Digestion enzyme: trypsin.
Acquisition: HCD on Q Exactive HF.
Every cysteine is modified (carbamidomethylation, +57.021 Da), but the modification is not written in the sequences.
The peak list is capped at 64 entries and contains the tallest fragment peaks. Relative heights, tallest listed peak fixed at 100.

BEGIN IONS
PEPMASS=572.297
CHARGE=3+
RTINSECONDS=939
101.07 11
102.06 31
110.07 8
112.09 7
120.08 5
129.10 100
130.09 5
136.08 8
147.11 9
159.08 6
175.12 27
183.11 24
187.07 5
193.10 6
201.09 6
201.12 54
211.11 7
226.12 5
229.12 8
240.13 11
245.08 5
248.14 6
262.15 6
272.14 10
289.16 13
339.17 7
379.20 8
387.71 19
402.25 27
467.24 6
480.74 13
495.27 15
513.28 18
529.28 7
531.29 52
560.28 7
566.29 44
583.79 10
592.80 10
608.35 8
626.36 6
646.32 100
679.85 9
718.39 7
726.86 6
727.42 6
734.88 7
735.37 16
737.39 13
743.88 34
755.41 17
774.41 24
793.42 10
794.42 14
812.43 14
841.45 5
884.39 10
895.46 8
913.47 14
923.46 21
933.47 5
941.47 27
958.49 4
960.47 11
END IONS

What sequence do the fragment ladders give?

Taking the precursor at m/z 572.297 with its charge of 3+, we get a neutral mass of 1713.869 Da.

We read the y series from the C-terminus, starting from water plus a proton (19.018):
y1 175.12: +156.10 = R
y2 289.16: +114.04 = N
y3 402.25: +113.09 = L/I
y4 531.29: +129.04 = E
y5 646.32: +115.03 = D
y6 774.41: +128.09 = K
y? 960.47: +186.06 = a mass that would fit W, or A + D, or E + G
Step from the final y ion to the whole peptide (MH+): 754.41 = residues not identified by this step

Start at 1.007 (a proton) and follow the b series from the N-terminus:
b2 229.12: +228.11 = a mass that would fit D + L/I, or E + V, or M + P
b4 513.28: +284.16 = a mass that would fit Q + R
b5 626.36: +113.08 = L/I
b6 755.41: +129.05 = E
b7 812.43: +57.02 = G
b8 941.47: +129.04 = E

From these steps alone: <gap 228.11><gap 284.16>LEGEKDELNR. Each L may be isoleucine.

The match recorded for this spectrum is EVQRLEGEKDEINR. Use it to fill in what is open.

Gap 228.11 -> EV (228.111)
Gap 284.16 -> QR (284.160)
Total: 1713.865 Da calculated, 1713.869 Da from the precursor.

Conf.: firm, 99%
Labelled peaks: 175.12: y(1); 289.16: y(2); 402.25: y(3); 531.29: y(4); 646.32: y(5); 774.41: y(6); 387.71: y(6)++; 960.47: y(8); 480.74: y(8)++; 679.85: y(11)++; 743.88: y(12)++; 793.42: y(13)++; 529.28: y(13)+++; 229.12: b(2); 513.28: b(4); 626.36: b(5); 755.41: b(6); 812.43: b(7); 941.47: b(8); 592.80: b(10)++; 272.14: y(2)-NH3; 379.20: y(6)-NH3++; 734.88: y(12)-H2O++; 735.37: y(12)-NH3++; 211.11: b(2)-H2O; 339.17: b(3)-H2O; 495.27: b(4)-H2O; 248.14: b(4)-H2O++; 608.35: b(5)-H2O; 737.39: b(6)-H2O; 794.42: b(7)-H2O; 923.46: b(8)-H2O; 583.79: b(10)-H2O++; 102.06: a(1); 201.12: a(2); 913.47: a(8); 566.29: p-H2O+++; 159.08: internal-EG-CO; 187.07: internal-EG; 245.08: internal-DE; 101.07: imm. Q; 112.09: imm. R-NH3